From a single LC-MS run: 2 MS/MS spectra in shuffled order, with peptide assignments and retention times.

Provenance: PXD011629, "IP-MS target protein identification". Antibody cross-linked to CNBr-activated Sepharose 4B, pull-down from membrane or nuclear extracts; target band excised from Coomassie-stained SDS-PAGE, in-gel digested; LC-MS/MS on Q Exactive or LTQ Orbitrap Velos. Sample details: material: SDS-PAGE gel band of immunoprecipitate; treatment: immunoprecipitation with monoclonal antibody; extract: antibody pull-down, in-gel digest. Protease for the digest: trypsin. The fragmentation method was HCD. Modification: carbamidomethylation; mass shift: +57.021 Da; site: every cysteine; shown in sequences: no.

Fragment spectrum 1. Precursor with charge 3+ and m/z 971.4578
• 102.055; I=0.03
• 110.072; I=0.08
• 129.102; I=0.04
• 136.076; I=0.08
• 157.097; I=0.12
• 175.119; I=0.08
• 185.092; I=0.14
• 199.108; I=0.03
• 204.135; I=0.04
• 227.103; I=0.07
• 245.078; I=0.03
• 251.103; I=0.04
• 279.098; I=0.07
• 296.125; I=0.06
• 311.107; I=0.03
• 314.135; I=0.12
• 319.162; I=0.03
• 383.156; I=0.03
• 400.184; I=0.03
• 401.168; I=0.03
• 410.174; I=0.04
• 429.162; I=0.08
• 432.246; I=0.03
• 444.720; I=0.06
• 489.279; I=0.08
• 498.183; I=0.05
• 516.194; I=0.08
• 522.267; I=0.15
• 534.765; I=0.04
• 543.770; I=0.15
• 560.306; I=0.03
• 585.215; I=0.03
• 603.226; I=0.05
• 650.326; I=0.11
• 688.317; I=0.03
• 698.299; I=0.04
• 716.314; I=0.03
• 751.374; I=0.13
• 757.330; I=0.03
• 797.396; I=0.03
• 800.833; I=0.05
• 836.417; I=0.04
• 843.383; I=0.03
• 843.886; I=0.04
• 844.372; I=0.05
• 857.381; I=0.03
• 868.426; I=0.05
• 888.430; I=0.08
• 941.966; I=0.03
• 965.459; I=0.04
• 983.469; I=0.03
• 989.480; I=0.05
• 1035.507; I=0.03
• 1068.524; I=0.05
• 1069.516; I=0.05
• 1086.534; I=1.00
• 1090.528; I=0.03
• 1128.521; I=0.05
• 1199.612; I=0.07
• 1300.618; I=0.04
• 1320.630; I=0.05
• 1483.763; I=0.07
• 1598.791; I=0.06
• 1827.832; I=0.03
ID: SPESDSIQWFHN[+0.9840]GNLIPTHTQPSYR
Posterior probability: 98%
Peak labels:
102.055  E immonium
110.072  H immonium
136.076  Y immonium
157.097  a2
175.119  y1
185.092  b2
199.108  PT internal
227.103  PE internal
251.103  SY internal
296.125  b3-H2O
314.135  b3
383.156  b4-H2O
400.184  N[+0.9840]GNL internal
401.168  b4
429.162  PESD internal
444.720  y7^2
498.183  b5-H2O
516.194  b5
522.267  y4
534.765  y9-H2O^2
543.770  y9^2
585.215  b6-H2O
603.226  b6
650.326  y5
688.317  a7
698.299  b7-H2O
716.314  b7
751.374  y6
800.833  b14^2
844.372  b8
857.381  b15^2
868.426  y15^2
888.430  y7
941.966  y16^2
965.459  precursor-H2O^3
989.480  y8
1068.524  y9-H2O
1069.516  y9-NH3
1086.534  y9
1090.528  y18-NH3^2
1199.612  y10
1483.763  y13
1598.791  y14
Retention time: 48.0 min

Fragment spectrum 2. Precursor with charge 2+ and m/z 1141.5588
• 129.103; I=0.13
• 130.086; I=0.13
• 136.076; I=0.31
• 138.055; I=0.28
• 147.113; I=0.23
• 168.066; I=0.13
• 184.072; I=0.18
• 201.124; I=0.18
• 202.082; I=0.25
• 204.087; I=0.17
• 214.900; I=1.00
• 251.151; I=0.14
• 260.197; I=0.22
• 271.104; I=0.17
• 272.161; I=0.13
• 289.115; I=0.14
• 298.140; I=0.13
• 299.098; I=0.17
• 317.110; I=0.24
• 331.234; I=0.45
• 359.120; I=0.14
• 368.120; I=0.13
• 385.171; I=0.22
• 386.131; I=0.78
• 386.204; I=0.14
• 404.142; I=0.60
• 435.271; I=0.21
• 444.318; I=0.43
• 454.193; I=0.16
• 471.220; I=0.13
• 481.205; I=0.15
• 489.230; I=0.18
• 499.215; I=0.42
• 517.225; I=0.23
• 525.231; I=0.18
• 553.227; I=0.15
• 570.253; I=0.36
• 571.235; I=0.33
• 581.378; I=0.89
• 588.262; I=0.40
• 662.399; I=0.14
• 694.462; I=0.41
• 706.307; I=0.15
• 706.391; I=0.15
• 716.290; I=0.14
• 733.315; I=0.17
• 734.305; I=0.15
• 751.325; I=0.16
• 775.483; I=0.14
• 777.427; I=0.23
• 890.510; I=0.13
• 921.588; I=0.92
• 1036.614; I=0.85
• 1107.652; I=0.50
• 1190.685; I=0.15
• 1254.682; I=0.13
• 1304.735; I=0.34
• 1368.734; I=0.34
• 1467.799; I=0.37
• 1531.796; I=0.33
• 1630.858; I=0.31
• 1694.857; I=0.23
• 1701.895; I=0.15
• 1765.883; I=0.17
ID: DSNSLAYYNM[+15.9949]AN[+0.9840]GAVIHLALK
Posterior probability: 99%
Peak labels:
129.103  y1-H2O
130.086  y1-NH3
136.076  Y immonium
147.113  y1
184.072  SN-H2O internal
201.124  SL internal
202.082  SN internal
251.151  IH internal
260.197  y2
272.161  SLA internal
289.115  a3
299.098  b3-H2O
317.110  b3
331.234  y3
386.131  b4-H2O
386.204  NSLA internal
404.142  b4
435.271  IHLA internal
444.318  y4
489.230  a5
499.215  b5-H2O
517.225  b5
570.253  b6-H2O
571.235  b6-NH3
581.378  y5
588.262  b6
694.462  y6
733.315  b7-H2O
734.305  b7-NH3
751.325  b7
921.588  y9
1036.614  y10
1107.652  y11
1190.685  y12-CH4SO
1254.682  y12
1304.735  y13-CH4SO
1368.734  y13
1467.799  y14-CH4SO
1531.796  y14
1630.858  y15-CH4SO
1694.857  y15
1701.895  y16-CH4SO
1765.883  y16
Retention time: 48.3 min